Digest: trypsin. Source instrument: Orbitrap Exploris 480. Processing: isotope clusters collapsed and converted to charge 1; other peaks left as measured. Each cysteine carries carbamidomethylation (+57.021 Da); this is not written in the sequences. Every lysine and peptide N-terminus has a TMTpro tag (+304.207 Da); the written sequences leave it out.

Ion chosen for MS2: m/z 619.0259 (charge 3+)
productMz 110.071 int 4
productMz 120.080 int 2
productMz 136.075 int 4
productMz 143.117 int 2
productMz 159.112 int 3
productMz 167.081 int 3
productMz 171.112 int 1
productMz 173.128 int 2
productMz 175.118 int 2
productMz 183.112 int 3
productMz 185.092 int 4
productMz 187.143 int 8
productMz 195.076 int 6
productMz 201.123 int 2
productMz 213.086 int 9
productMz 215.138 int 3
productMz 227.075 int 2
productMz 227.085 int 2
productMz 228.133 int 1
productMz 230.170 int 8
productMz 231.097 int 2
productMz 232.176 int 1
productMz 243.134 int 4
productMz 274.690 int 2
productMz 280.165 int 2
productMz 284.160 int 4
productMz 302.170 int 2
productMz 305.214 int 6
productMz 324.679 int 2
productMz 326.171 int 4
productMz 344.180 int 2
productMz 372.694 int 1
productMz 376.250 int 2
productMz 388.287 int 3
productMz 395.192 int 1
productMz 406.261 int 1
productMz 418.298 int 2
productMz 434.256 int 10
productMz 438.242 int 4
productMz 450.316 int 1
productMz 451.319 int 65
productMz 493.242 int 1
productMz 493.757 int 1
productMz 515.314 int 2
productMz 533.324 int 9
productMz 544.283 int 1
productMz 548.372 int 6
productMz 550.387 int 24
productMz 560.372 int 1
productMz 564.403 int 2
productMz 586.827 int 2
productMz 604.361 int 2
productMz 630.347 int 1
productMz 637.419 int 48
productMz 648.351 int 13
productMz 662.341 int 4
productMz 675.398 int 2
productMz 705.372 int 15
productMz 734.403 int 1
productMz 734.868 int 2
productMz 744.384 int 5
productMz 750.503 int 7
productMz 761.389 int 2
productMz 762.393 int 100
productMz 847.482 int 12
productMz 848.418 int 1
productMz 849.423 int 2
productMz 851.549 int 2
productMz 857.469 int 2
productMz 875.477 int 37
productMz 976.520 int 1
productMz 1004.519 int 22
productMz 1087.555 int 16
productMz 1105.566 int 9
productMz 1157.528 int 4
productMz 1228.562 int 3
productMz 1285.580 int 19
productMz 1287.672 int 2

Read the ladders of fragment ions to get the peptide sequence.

Neutral mass 1854.056 Da (precursor m/z 619.0259, 3+).

From a start of water plus a proton (19.018), the y ions read from the C-terminal end:
y1 451.319: +432.301 = K(+304.21)
y2 550.387: +99.068 = V
y3 637.419: +87.032 = S
y4 750.503: +113.084 = L/I
y5 851.549: +101.046 = T
MH+ - last y ion: 1003.51 = a gap that this step does not resolve

Here is the b series, read from the N-terminus and starting from a proton (1.007):
b1 434.256: +433.249 = E with the terminal +304.21
b2 533.324: +99.068 = V
b3 648.351: +115.027 = D
b4 705.372: +57.021 = G
b5 762.393: +57.021 = G
b6 875.477: +113.084 = L/I
b7 1004.519: +129.042 = E
b8 1105.566: +101.047 = T

Result: EVDGGLETLSVK, 1854.060 Da (calculated). The masses do not tell L from I, so that choice is not read from the ladders.

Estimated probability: 99%
Ions assigned: 451.319 [y1]; 550.387 [y2]; 637.419 [y3]; 750.503 [y4]; 851.549 [y5]; 604.361 [y9²⁺]; 434.256 [b1]; 533.324 [b2]; 648.351 [b3]; 705.372 [b4]; 762.393 [b5]; 875.477 [b6]; 1004.519 [b7]; 1105.566 [b8]; 515.314 [b2-H2O]; 744.384 [b5-H2O]; 857.469 [b6-H2O]; 1087.555 [b8-H2O]; 1287.672 [b10-H2O]; 406.261 [a1]; 734.403 [a5]; 847.482 [a6]; 976.520 [a7]; 143.117 [GL-CO internal]; 171.112 [GL internal]; 173.128 [LS-CO internal]; 183.112 [LS-H2O internal]; 187.143 [TL-CO internal]; 201.123 [LS internal]; 213.086 [ET-H2O internal]; 215.138 [TL internal]; 228.133 [GGL internal]; 231.097 [ET internal]; 243.134 [LE internal]; 284.160 [TLS-H2O internal]; 302.170 [TLS internal]; 326.171 [LET-H2O internal]; 344.180 [LET internal]; 305.214 [tag ion]